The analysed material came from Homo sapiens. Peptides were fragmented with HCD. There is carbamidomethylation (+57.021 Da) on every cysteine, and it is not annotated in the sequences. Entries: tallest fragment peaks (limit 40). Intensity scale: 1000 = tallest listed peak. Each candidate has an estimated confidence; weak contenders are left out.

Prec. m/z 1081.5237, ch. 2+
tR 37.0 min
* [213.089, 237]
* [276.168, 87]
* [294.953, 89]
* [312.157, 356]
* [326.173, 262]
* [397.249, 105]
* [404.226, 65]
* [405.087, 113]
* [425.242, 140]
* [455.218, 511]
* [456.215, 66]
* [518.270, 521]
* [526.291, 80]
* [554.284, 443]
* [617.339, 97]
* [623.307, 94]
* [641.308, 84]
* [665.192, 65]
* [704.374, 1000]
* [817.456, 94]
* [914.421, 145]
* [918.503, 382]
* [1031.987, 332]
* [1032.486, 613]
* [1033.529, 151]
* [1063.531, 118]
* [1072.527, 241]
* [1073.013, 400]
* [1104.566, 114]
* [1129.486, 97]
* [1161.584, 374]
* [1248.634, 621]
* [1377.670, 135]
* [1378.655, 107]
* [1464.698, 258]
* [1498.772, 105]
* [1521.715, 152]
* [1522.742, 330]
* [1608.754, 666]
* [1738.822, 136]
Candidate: VPDLESGSESGADTISVNQTR (prob. 99%)
Modified residues: none
Formula: C87H144N26O38
Calculated monoisotopic mass: 2161.0135 Da
Matched intensity: 88%
Bond coverage: 18 of 20
Protein match: Rho GTPase-activating protein 7 (DLC1, Q96QB1)
Measured neutral mass: 2161.033 Da
What each peak is: [(213.089, "int. PD"), (276.168, "y2"), (312.157, "b3"), (326.173, "int. PDL"), (397.249, "a4"), (404.226, "y3"), (425.242, "b4"), (455.218, "int. PDLE"), (518.270, "y4"), (526.291, "a5"), (554.284, "b5"), (617.339, "y5"), (623.307, "b6-H2O"), (641.308, "b6"), (704.374, "y6"), (817.456, "y7"), (914.421, "b9"), (918.503, "y8"), (1031.987, "y20++"), (1032.486, "y20++ isotope"), (1033.529, "y9"), (1072.527, "p-H2O++"), (1073.013, "p-NH3++"), (1104.566, "y10"), (1161.584, "y11"), (1248.634, "y12"), (1377.670, "y13"), (1464.698, "y14"), (1521.715, "y15"), (1608.754, "y16")]